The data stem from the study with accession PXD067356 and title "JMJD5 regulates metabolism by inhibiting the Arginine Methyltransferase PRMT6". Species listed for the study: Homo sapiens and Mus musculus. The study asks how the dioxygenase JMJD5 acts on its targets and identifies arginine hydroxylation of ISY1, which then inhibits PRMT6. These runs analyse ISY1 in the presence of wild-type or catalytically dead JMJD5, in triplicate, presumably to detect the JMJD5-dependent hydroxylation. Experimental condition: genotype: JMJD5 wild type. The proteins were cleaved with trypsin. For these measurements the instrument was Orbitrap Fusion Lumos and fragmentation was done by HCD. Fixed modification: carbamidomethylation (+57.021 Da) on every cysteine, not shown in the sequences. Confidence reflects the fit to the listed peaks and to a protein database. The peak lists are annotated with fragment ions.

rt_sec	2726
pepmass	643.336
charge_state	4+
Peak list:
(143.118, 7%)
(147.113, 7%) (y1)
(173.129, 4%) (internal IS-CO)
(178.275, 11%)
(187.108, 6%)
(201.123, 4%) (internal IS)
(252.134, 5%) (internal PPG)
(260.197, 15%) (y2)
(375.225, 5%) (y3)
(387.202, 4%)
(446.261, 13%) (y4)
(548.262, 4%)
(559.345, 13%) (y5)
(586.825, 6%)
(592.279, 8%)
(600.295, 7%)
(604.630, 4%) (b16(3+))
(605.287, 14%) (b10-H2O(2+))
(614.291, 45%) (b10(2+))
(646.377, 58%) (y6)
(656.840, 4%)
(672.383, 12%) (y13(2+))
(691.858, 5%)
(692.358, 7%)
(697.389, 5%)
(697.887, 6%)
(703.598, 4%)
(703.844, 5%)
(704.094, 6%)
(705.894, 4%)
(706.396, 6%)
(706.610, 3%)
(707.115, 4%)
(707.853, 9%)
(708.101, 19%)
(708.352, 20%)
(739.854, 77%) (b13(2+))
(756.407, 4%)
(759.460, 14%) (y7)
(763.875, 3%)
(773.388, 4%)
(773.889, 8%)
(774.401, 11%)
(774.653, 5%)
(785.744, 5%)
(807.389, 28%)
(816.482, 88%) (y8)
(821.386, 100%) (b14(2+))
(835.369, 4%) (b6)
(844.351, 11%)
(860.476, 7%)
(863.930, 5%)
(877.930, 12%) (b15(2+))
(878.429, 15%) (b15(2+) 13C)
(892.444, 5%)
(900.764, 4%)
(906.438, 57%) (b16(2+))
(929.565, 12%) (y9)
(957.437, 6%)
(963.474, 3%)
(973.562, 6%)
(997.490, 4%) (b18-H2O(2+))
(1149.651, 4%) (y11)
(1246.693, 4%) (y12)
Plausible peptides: {"DDRYREPPPTPPGYLGISLADLK": "99%"}
Molecular formula: C116H180N30O36
Calculated monoisotopic mass: 2569.3177 Da
Intensity explained: 68%
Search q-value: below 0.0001
Observed mass: 2569.315 Da